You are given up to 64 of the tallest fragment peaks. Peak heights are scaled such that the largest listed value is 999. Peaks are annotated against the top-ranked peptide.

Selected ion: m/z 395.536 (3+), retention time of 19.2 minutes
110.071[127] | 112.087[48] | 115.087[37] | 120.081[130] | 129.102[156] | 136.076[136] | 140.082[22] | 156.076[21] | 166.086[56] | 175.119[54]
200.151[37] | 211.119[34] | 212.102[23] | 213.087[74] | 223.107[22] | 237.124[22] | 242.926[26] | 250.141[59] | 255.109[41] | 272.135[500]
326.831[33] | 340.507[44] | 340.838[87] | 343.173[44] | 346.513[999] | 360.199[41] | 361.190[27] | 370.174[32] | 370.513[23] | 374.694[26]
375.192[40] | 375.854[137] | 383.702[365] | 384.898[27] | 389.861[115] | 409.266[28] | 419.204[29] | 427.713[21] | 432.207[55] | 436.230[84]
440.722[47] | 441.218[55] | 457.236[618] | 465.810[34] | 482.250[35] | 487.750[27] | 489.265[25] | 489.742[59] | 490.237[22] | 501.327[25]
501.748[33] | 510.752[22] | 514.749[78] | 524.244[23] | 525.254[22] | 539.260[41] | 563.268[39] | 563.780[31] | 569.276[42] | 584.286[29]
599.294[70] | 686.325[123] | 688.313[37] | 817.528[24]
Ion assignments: {"y1 +F": 166.086, "y3 +NR": 436.230, "y4 +Y": 599.294, "y5 +S": 686.325, "y7^2+ +AR": 457.236, "y8^2+ +D": 514.749, "b2 +RD": 272.135, "b3 +A": 343.173, "b4^2+ +R": 250.141, "b6^2+ +SY": 375.192, "b7^2+ +N": 432.207, "y3-NH3": 419.204, "b2-NH3": 255.109, "b4-NH3": 482.250, "b5-NH3": 569.276, "b8-NH3^2+": 501.748, "prec-NH3^3+": 389.861, "immonium R-NH3": 112.087, "immonium F": 120.081, "immonium Y": 136.076}
Match: RDARSYNRF, probability 0.99
Elemental formula: C50H77N19O15
Calculated monoisotopic mass: 1183.5847 Da
Share of listed intensity explained: 43%
Bonds covered: 8 of 8
Protein: Proteasome subunit beta type-4 (PSMB4, P28070)
Observed mass: 1183.586 Da

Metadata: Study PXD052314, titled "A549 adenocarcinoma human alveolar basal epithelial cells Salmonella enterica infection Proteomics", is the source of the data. Organisms in this study: Escherichia coli and Homo sapiens. Sample details: strain: A549; material: cells. These are peptides measured without any protease digest. The mass spectrometer used was Orbitrap Exploris 480, with HCD as the fragmentation method.